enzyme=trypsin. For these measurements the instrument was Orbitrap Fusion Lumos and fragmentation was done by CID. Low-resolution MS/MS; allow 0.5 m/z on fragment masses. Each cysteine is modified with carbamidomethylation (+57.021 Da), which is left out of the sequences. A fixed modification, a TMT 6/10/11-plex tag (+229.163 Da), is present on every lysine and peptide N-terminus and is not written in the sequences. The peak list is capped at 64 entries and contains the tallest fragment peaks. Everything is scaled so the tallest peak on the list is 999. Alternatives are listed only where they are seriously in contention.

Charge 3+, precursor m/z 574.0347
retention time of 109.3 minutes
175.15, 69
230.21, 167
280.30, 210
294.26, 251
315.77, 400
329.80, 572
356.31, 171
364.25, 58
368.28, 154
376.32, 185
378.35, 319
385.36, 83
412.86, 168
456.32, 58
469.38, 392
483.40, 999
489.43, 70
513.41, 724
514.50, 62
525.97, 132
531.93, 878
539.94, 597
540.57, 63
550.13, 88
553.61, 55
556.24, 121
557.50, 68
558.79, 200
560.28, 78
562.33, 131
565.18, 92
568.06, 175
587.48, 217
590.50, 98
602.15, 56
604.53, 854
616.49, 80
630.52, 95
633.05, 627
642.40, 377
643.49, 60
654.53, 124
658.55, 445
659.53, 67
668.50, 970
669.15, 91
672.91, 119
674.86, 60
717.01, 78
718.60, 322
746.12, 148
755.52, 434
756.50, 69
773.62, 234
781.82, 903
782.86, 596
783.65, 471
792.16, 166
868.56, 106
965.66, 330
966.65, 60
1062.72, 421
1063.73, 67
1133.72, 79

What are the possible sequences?
KAPPLLEGAPLR
Confidence: 99%

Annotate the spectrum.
[(175.15, "y1"), (294.26, "b1^2"), (329.80, "b2^2"), (368.28, "y3-NH3"), (378.35, "y7^2 or b3^2"), (385.36, "y3"), (456.32, "y4"), (483.40, "y9^2 or b5^2"), (513.41, "y5"), (514.50, "y5 isotope"), (531.93, "y10^2"), (539.94, "b6^2"), (587.48, "b1"), (604.53, "b7^2"), (630.52, "a2"), (633.05, "b8^2"), (642.40, "y6"), (643.49, "y6 isotope"), (658.55, "b2"), (668.50, "b9^2"), (717.01, "b10^2"), (755.52, "y7"), (756.50, "y7 isotope"), (773.62, "b11^2"), (868.56, "y8"), (965.66, "y9"), (966.65, "y9 isotope"), (1062.72, "y10"), (1063.73, "y10 isotope"), (1133.72, "y11")]